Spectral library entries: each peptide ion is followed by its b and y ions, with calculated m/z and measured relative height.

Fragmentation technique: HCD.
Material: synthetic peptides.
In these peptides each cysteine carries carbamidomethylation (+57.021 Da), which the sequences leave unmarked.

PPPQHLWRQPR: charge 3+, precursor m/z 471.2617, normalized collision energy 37
175.119|219 y1
195.113|64 b2
272.172|70 y2
428.251|18 y6 2+
496.780|135 y7 2+
557.283|20 b5
560.810|124 y8 2+
609.336|999 y9 2+
657.863|384 y10 2+

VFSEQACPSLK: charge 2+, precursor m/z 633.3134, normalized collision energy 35
147.113|222 y1
247.144|408 b2
260.197|92 y2
334.176|96 b3
338.178|36 y6 2+
347.229|76 y3
444.282|999 y4
463.219|16 b4
510.245|16 y9 2+
604.312|359 y5
675.349|376 y6
803.408|262 y7
932.451|177 y8
1019.483|672 y9
1166.551|77 y10

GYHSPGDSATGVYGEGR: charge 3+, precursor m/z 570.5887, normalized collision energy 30
175.119|129 y1
181.095|17 y3 2+
221.092|38 b2
232.140|90 y2
291.138|117 y5 2+
340.672|47 y6 2+
358.151|74 b3
361.183|44 y3
401.162|72 b8 2+
418.204|502 y4
419.706|37 y8 2+
445.183|65 b4
487.204|51 b10 2+
515.715|37 b11 2+
556.254|110 y11 2+
565.249|313 b12 2+
581.268|999 y5
680.336|166 y6
714.284|52 b7
737.358|333 y7
801.316|53 b8
838.405|152 y8
1030.422|157 b11
1129.491|67 b12

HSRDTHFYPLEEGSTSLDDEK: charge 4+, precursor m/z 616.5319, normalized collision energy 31
147.113|374 y1
276.155|155 y2
348.826|113 b8 3+
367.670|157 b6 2+
381.177|69 b9 3+
391.182|122 y3
441.204|325 b7 2+
506.209|235 y4
522.736|999 b8 2+
571.262|296 b9 2+
597.274|49 b5
619.293|284 y5
627.804|406 b10 2+
692.326|636 b11 2+
706.325|460 y6
734.333|62 b6
756.847|211 b12 2+
785.358|189 b13 2+
807.373|229 y7
881.401|593 b7
894.405|69 y8
951.427|224 y9
1044.465|250 b8

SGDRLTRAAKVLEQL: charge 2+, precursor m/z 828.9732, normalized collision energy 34
132.102|102 y1
260.160|321 y2
416.189|307 b4
464.752|126 b9 2+
528.799|692 b10 2+
564.840|195 y10 2+
578.333|494 b11 2+
630.321|119 b6
634.875|510 b12 2+
729.451|121 y6
763.426|999 b14 2+
785.457|138 y14 2+
928.496|315 b9
1128.674|182 y10
1241.758|239 y11

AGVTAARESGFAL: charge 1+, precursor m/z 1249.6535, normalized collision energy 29
400.219|312 b5
471.256|326 b6
627.357|939 b7
756.400|788 b8
843.432|215 b9
900.453|185 b10
921.479|394 y9
1047.522|291 b11
1118.559|999 b12

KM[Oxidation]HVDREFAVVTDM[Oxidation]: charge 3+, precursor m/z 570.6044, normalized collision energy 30
166.053|993 y1
276.138|56 b2
281.080|383 y2
382.128|171 y3
456.721|30 b7 2+
481.196|37 y4
530.256|61 b8 2+
565.774|501 b9 2+
615.308|999 b10 2+
627.292|28 b5
649.308|106 y11 2+
664.843|373 b11 2+
715.366|144 b12 2+
772.880|275 b13 2+
1130.541|33 b9
1229.609|47 b10

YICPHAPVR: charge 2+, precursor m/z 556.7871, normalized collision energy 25
175.119|48 y1
277.155|237 b2
290.172|241 y5 2+
338.698|130 y6 2+
371.240|131 y3
418.713|934 y7 2+
437.185|360 b3
442.277|122 y4
475.255|117 y8 2+
534.238|5 b4
579.336|80 y5
671.297|47 b5
676.389|999 y6
742.334|70 b6
836.420|552 y7
938.455|25 b8
949.504|10 y8

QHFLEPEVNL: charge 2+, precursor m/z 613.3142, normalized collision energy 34
132.102|122 y1
246.145|547 y2
266.125|296 b2
345.213|65 y3
376.690|100 b6 2+
413.193|355 b3
490.745|57 b8 2+
526.277|214 b4
571.309|142 y5
655.320|999 b5
752.373|45 b6
881.415|603 b7
980.484|271 b8
1094.526|40 b9

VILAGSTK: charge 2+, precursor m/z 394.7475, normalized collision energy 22
147.113|6 y1
213.160|299 b2
248.160|11 y2
288.671|28 y6 2+
326.244|31 b3
335.193|5 y3
345.213|19 y7 2+
392.214|59 y4
397.281|6 b4
463.251|160 y5
576.335|999 y6
689.419|89 y7

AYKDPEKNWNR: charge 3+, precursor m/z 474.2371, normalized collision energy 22
175.119|49 y1
472.241|999 y7 2+
475.241|57 y3
478.230|448 b4
529.754|93 y8 2+
589.284|126 y4
593.802|434 y9 2+
675.333|116 y10 2+
704.325|59 b6
943.474|35 y7

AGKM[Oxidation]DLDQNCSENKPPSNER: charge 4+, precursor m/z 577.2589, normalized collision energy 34
129.066|24 b2
175.119|68 y1
257.161|22 b3
260.115|46 b5 2+
301.648|25 y5 2+
350.175|264 y6 2+
374.171|105 b7 2+
414.222|27 y7 2+
438.200|42 b8 2+
439.867|29 y11 3+
471.244|60 y8 2+
495.221|57 b9 2+
505.237|34 y4
519.223|132 b5
535.765|93 y9 2+
536.564|90 b14 3+
579.281|313 y10 2+
602.289|319 y5
632.307|102 b6
659.296|201 y11 2+
699.342|999 y6
716.318|138 y12 2+
747.334|134 b7
837.860|33 y14 2+
875.393|57 b8